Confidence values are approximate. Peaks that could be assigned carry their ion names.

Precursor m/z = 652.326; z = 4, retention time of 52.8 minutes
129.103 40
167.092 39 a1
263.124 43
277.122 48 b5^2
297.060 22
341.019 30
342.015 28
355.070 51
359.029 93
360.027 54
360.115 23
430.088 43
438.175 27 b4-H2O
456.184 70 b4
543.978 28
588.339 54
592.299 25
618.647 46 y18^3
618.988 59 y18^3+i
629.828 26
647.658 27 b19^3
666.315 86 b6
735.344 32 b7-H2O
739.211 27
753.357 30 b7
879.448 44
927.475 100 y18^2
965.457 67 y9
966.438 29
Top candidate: (+57.02)-HSSSPLSPGGPTHLTKPTTTSSSER
Match probability: 30%
Alternative assignments: H(+57.02)SSSPLSPGGPTHLTKPTTTSSSER 5%
Same sequence; the site is what is uncertain.

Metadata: The protease here was trypsin. Method used for fragmentation: HCD.